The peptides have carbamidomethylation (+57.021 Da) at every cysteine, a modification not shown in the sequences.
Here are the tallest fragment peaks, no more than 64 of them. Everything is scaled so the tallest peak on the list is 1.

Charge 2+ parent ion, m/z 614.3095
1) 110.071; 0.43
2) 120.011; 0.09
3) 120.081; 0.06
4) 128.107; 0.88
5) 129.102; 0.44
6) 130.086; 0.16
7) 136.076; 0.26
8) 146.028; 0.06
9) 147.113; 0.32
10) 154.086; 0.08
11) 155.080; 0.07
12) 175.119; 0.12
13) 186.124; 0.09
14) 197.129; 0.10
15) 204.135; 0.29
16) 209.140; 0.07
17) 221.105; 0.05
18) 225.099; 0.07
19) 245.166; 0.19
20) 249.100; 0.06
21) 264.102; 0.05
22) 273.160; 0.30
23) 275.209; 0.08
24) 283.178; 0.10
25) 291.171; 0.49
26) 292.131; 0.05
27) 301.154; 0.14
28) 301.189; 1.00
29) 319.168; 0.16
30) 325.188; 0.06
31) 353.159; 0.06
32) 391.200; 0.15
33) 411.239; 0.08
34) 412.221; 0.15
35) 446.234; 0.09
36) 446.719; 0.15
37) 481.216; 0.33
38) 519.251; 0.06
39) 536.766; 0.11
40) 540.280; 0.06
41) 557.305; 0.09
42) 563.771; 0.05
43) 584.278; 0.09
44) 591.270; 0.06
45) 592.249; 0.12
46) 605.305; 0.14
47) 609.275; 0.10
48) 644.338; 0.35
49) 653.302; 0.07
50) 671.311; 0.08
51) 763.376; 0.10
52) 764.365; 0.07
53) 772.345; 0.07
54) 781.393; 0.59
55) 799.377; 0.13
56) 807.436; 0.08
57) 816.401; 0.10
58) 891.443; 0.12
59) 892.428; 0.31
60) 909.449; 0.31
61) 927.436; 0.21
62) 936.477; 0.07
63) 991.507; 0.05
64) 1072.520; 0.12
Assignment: (+42.01)-LYQHSQQPGK
Conf.: very likely, 90%
Mods: acetylation on the N-terminus
Formula: C54H82N16O17
Mass error: +0.1 ppm
Backbone bonds with an ion: 9 of 9
Ions assigned: 110.071 -> immonium H | 128.107 -> a1 | 129.102 -> y1-H2O | 130.086 -> y1-NH3 | 136.076 -> immonium Y | 147.113 -> y1 | 155.080 -> internal-PG | 186.124 -> y2-H2O | 204.135 -> y2 | 225.099 -> internal-HS | 283.178 -> y3-H2O | 291.171 -> a2 | 292.131 -> internal-YQ | 301.154 -> b2-H2O | 301.189 -> y3 | 319.168 -> b2 | 353.159 -> internal-QHS | 391.200 -> y7(2+) | 411.239 -> y4-H2O | 412.221 -> y4-NH3 | 446.234 -> y8-H2O(2+) | 446.719 -> y8-NH3(2+) | 481.216 -> internal-QHSQ | 536.766 -> y9(2+) | 540.280 -> y5-NH3 | 557.305 -> y5 | 584.278 -> b4 | 605.305 -> parent-H2O(2+) | 644.338 -> y6 | 653.302 -> b5-H2O | 671.311 -> b5 | 763.376 -> y7-H2O | 764.365 -> y7-NH3 | 781.393 -> y7 | 799.377 -> b6 | 891.443 -> y8-H2O | 892.428 -> y8-NH3 | 909.449 -> y8 | 927.436 -> b7 | 1072.520 -> y9

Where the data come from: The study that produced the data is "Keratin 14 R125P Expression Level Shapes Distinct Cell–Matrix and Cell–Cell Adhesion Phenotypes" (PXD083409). Species of origin: Homo sapiens. Proteins were cut into peptides with trypsin. Recorded on Q Exactive HF.